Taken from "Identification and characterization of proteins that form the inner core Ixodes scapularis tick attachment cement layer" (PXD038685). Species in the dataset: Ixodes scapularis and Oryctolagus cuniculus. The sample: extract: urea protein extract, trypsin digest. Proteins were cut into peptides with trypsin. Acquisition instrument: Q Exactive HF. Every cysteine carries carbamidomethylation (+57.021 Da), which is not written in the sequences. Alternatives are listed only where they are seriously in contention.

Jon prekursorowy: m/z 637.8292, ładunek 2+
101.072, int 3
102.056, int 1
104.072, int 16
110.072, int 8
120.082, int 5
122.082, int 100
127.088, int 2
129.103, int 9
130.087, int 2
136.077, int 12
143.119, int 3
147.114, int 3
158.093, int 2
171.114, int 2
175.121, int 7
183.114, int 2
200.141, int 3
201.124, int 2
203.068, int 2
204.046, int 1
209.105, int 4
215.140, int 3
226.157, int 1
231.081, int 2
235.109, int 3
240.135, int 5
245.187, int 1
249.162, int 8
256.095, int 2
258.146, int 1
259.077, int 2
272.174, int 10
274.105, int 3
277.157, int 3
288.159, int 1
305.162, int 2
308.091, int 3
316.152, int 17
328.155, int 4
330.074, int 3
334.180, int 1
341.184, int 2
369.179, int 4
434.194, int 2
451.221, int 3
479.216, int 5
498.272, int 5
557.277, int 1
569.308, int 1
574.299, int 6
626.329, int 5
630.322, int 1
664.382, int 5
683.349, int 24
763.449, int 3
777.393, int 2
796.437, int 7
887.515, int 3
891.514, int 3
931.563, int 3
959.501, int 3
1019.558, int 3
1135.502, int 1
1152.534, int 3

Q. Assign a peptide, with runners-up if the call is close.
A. SDIYIGGAPEPR
P(correct): 0.99

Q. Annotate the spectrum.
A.
y1: 175.121
y2: 272.174
y4: 498.272
y5: 569.308
y6: 626.329
y7: 683.349
y8: 796.437
y9: 959.501
b2: 203.068
b3: 316.152
b4: 479.216
y1-NH3: 158.093
a3: 288.159
a4: 451.221
int(YIG): 334.180
imm E: 102.056
imm Y: 136.077

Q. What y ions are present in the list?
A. y1, y2, y4, y5, y6, y7, y8 and y9.

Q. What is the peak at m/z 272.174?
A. That's y2 at m/z 272.174, in other words the last 2 residues (PR), charge 1+.

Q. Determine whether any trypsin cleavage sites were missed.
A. Missed sites: 0.

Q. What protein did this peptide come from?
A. Agrin, putative (IscW_ISCW013418, B7QDC7, Ixodes scapularis), residues 199 to 210.